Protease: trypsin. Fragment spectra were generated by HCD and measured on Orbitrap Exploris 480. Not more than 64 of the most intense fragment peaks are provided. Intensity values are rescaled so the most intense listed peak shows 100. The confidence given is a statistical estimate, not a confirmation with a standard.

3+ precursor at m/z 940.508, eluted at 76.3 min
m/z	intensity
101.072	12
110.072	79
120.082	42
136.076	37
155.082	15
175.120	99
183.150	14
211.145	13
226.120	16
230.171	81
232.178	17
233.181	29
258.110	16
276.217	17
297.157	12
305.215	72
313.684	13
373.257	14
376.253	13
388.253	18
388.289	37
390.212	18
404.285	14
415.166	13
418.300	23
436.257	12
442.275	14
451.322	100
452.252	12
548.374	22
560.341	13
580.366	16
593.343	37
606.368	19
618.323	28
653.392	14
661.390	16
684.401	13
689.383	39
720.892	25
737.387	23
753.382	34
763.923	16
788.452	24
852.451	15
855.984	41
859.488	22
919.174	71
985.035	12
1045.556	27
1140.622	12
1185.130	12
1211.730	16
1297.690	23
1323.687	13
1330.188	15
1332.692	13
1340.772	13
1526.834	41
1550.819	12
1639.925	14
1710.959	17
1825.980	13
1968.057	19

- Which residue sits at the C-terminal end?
  The residue is arginine (R).

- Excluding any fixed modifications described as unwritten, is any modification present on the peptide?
  Yes. Reportable: a TMTpro tag on the N-terminus, oxidation on M1 and a TMTpro tag on K15.

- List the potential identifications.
  [TMTpro]-M[Oxidation]ATEVAADALGEEWK[TMTpro]GYVVR
P(correct): 99%

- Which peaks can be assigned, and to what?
  175.120 (y1); 373.257 (y3); 593.343 (y5); 1211.730 (y7); 606.368 (y7²⁺); 1340.772 (y8); 1526.834 (y10); 763.923 (y10²⁺); 1639.925 (y11); 1710.959 (y12); 855.984 (y12²⁺); 1825.980 (y13); 1968.057 (y15); 452.252 (b1); 753.382 (b4); 852.451 (b5); 560.341 (b3-CH4SO); 689.383 (b4-CH4SO); 788.452 (b5-CH4SO); 859.488 (b6-CH4SO); 1045.556 (b8-CH4SO); 1332.692 (b11-H2O); 919.174 (p-CH4SO³⁺); 258.110 (AAD internal); 136.076 (immonium Y); 305.215 (tag ion)

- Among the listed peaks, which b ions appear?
  b1, b4 and b5.

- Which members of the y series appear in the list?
  y1, y3, y5, y7, y8, y10, y11, y12, y13 and y15.